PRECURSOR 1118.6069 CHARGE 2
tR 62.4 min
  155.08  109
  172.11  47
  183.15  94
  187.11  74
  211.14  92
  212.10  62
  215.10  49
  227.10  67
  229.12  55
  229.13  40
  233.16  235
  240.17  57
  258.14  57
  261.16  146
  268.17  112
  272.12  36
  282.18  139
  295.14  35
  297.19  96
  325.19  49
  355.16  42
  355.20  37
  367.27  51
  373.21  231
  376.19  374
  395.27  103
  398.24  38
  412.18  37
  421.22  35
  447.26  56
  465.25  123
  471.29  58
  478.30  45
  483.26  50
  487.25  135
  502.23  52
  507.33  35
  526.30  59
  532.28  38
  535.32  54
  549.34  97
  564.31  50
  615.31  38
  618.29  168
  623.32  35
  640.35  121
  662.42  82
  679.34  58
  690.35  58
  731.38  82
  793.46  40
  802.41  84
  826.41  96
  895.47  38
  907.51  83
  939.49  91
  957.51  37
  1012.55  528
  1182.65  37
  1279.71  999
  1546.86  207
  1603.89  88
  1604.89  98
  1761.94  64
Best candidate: FIDVGTGPGLPGIPLAIMNPEK 0.99
Mods: none; Molecular formula: C103H166N24O29S; Share of listed intensity explained: 80%; Bonds covered: 13 of 21; Source protein: Ribosomal RNA small subunit methyltransferase G (gidB, B6EHU7); Residues: 72-93; Protein's organism: Aliivibrio salmonicida; Observed mass: 2235.199 Da
Ions assigned:
  155.08  109 (GP internal)
  172.11  47 (?)
  183.15  94 (LP-CO internal)
  187.11  74 (DV-CO internal)
  211.14  92 (LP internal)
  212.10  62 (NP internal)
  215.10  49 (DV internal)
  227.10  67 (PE internal)
  229.12  55 (ID internal)
  229.13  40 (?)
  233.16  235 (a2)
  240.17  57 (?)
  258.14  57 (y2-H2O)
  261.16  146 (b2)
  268.17  112 (PGL internal)
  272.12  36 (DVG internal)
  282.18  139 (PLA internal)
  295.14  35 (?)
  297.19  96 (?)
  325.19  49 (GPGL internal)
  355.16  42 (?)
  355.20  37 (y3-H2O)
  367.27  51 (?)
  373.21  231 (y3)
  376.19  374 (b3)
  395.27  103 (IPLA internal)
  398.24  38 (?)
  412.18  37 (?)
  421.22  35 (?)
  447.26  56 (?)
  465.25  123 (?)
  471.29  58 (?)
  478.30  45 (PGIPL internal)
  483.26  50 (?)
  487.25  135 (y4)
  502.23  52 (?)
  507.33  35 (?)
  526.30  59 (PLAIM internal)
  532.28  38 (b5)
  535.32  54 (PGLPGI internal)
  549.34  97 (PGIPLA internal)
  564.31  50 (?)
  615.31  38 (b6-H2O)
  618.29  168 (y5)
  623.32  35 (?)
  640.35  121 (PLAIMN internal)
  662.42  82 (?)
  679.34  58 (?)
  690.35  58 (b7)
  731.38  82 (y6)
  793.46  40 (?)
  802.41  84 (y7)
  826.41  96 (b9-H2O)
  895.47  38 (?)
  907.51  83 (?)
  939.49  91 (b10-H2O)
  957.51  37 (b10)
  1012.55  528 (y9)
  1182.65  37 (y11)
  1279.71  999 (y12)
  1546.86  207 (y15)
  1603.89  88 (y16)
  1604.89  98 (y16 13C)
  1761.94  64 (?)

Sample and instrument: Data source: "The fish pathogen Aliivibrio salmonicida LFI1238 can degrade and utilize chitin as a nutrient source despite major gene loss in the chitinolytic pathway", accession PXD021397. Sample: Aliivibrio salmonicida LFI1238. Conditions of this sample: strain: LFI1238; medium: minimal medium with 1% beta-chitin as sole carbon source; time: mid-exponential phase. Digestion protease: trypsin. Acquisition: HCD on Q Exactive.